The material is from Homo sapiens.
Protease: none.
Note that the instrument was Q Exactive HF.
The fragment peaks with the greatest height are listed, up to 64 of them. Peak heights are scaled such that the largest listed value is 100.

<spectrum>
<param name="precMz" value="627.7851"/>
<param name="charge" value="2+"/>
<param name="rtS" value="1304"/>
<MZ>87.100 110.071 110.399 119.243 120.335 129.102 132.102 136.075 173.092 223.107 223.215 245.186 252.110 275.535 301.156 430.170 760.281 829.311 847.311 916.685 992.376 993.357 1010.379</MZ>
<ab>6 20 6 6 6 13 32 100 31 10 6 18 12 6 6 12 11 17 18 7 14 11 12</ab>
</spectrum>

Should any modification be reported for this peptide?
No, there is none to report.

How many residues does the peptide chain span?
It contains 10 residues.

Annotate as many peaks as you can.
imm(H) at 110.071; y1+ at 132.102; imm(Y) at 136.075; y2+ at 245.186; internal HN at 252.110; b3+ at 430.170; b6+ at 760.281; b7-H2O+ at 829.311; b7+ at 847.311; b8-H2O+ at 992.376; b8-NH3+ at 993.357; b8+ at 1010.379

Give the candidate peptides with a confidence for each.
1) YEHNSESYLL (prob. 99%)

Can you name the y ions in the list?
y1 and y2.

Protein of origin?
KAT8 regulatory NSL complex subunit 1-like protein (KANSL1L, A0AUZ9), residues 612 to 621.